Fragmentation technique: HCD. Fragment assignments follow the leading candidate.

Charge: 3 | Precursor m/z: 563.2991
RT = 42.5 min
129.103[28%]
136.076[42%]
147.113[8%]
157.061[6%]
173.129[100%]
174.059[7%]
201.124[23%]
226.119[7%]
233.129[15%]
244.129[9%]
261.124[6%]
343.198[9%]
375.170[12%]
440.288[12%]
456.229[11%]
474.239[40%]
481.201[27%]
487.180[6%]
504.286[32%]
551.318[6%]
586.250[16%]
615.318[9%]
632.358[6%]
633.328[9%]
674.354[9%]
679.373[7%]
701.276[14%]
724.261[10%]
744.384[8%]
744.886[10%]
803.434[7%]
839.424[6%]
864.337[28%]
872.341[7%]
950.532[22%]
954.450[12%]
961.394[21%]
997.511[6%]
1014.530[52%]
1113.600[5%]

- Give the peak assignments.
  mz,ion
129.103,y_1-H2O
147.113,y_1
173.129,a_2
201.124,b_2
244.129,internal-DK
343.198,internal-DKV
375.170,internal-MDK
440.288,y_4-CH4SO
474.239,internal-MDKV
504.286,y_4
615.318,y_5-H2O
633.328,y_5
674.354,b_6
744.384,y_13++
744.886,y_13++ 13C
803.434,y_7
950.532,y_9-CH4SO
997.511,y_9-NH3
1014.530,y_9
1113.600,y_10

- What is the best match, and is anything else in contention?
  {"SLMDKVPNGIEPM(ox)LK": 0.99}

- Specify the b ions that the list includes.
  b2 and b6.

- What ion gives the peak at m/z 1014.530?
  At m/z 1014.530 the ion is y_9, which denotes the last 9 residues (PNGIEPMLK), charge 1+.

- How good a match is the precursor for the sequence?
  Theoretical m/z = 563.2968, thus error = +4.1 ppm.